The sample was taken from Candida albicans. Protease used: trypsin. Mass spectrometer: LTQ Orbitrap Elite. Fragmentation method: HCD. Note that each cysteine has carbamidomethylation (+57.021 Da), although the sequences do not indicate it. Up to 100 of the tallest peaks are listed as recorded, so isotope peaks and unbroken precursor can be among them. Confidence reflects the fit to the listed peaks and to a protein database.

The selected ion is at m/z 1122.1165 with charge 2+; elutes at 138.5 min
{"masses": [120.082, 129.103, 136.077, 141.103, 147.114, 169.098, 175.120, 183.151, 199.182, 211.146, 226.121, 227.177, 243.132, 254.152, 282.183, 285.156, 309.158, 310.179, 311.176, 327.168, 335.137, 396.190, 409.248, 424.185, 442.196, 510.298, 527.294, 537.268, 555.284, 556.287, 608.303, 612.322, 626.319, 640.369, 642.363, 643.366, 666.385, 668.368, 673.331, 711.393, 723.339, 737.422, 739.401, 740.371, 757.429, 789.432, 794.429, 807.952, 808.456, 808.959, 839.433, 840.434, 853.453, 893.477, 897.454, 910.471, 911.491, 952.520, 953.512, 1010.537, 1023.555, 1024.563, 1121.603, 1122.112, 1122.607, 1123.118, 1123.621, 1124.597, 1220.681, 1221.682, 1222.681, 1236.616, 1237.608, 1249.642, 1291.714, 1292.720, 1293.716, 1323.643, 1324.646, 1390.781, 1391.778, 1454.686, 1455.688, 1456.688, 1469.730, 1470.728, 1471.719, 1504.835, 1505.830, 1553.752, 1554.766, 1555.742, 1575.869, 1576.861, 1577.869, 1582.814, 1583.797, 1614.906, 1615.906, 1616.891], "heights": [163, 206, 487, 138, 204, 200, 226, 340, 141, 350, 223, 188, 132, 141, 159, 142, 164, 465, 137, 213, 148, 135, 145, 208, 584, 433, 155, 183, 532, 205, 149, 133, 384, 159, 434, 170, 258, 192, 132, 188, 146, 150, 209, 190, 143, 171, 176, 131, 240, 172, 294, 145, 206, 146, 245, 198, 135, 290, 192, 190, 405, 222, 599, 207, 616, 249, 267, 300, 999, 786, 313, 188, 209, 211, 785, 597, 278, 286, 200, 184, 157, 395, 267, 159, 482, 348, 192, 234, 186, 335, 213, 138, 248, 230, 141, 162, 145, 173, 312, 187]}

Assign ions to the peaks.
1220.68 y11; 1221.68 y11 13C; 1291.71 y12; 1292.72 y12 13C; 442.20 int PAGTD; 555.28 b6; 136.08 immonium Y; 310.18 y2; 510.30 y4; 1023.56 b11; 211.15 b2; 183.15 a2; 1222.68 y11 13C2; 952.52 b10; 1293.72 y12 13C2; 666.39 y6; 1575.87 y15; 897.45 y8; 1504.84 y14; 1576.86 y15 13C; 226.12 int PAG; 1024.56 b11 13C; 327.17 int PAGT; 739.40 b8; 1122.11 precursor^2+; 129.10 y1-H2O; 853.45 b9; 556.29 b6 13C; 147.11 y1; 668.37 b7; 1010.54 y9; 1505.83 y14 13C; 1390.78 y13; 537.27 b6-H2O; 282.18 b3; 640.37 a7; 1391.78 y13 13C; 737.42 y7; 893.48 y17-H2O^2+; 409.25 y3; 285.16 int ANV; 1577.87 y15 13C2; 612.32 int PILCAG

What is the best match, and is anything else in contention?
1) IPAGTDLANVAPILCAGVTVYK, probability 99%

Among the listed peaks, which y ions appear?
y1, y2, y3, y4, y6, y7, y8, y9, y11, y12, y13, y14 and y15.

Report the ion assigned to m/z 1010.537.
The peak at m/z 1010.537 is y9: the last 9 residues (LCAGVTVYK), charge 1+.

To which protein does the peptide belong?
Alcohol dehydrogenase 2 (ADH2, O94038), residues 140 to 161; the same sequence is also encoded elsewhere (other genes: 1).